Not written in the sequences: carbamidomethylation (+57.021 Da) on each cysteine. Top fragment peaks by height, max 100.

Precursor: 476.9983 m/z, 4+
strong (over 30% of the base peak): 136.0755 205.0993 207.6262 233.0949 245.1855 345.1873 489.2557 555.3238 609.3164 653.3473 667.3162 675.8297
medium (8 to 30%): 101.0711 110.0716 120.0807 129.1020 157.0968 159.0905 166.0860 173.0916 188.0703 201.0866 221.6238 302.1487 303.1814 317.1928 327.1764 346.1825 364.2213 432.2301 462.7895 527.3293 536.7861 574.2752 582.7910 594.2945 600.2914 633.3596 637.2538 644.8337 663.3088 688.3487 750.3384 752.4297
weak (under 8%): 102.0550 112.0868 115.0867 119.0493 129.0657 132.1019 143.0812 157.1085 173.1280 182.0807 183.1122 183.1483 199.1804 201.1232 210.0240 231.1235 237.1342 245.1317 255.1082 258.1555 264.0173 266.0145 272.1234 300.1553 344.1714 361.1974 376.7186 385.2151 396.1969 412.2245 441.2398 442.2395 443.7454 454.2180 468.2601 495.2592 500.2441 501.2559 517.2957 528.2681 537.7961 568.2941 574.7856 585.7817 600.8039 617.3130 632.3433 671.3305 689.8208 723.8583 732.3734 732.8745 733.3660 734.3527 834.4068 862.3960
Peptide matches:
1. RTSPLYDRLDAQGARW (very strong, 99%)
Modified residues: none | Theoretical neutral mass: 1903.9653 Da | Error: -0.6 ppm | Cleavages seen: 13 of 15 | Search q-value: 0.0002 | Protein's organism: Homo sapiens | Measured neutral mass: 1903.964 Da
Peaks accounted for:
- 101.0711: imm Q
- 112.0868: imm R-NH3
- 129.0657: internal-GA
- 136.0755: imm Y
- 159.0905: imm W
- 205.0993: y(1)
- 221.6238: b(4)++
- 245.1317: y(4)++
- 258.1555: b(2)
- 300.1553: internal-LDA
- 317.1928: a(3)
- 327.1764: b(3)-H2O
- 344.1714: y(2)-NH3
- 345.1873: b(3)
- 361.1974: y(2)
- 432.2301: y(3)
- 442.2395: b(4)
- 489.2557: y(4)
- 495.2592: b(8)++
- 500.2441: internal-DRLD
- 527.3293: a(5)
- 528.2681: y(9)-NH3++
- 536.7861: y(9)++
- 555.3238: b(5)
- 585.7817: y(10)-NH3++
- 594.2945: y(10)++
- 600.2914: y(5)-NH3
- 600.8039: b(10)-NH3++
- 609.3164: b(10)++
- 617.3130: y(5)
- 644.8337: b(11)++
- 667.3162: y(11)-NH3++
- 671.3305: y(6)-NH3
- 675.8297: y(11)++
- 688.3487: y(6)
- 723.8583: y(12)-NH3++
- 732.3734: y(12)++
- 732.8745: y(12)++ isotope

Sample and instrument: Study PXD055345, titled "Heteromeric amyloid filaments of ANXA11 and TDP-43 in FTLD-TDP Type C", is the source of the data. Sample species: Homo sapiens. Recorded for this sample: material: prefrontal cortex, sarkosyl-insoluble filament extract; clinical group: FTLD-TDP type C; extract: sarkosyl-insoluble, chymotrypsin digest; fraction: 1. Proteins were digested with chymotrypsin. For these measurements the instrument was Q Exactive Plus and fragmentation was done by HCD.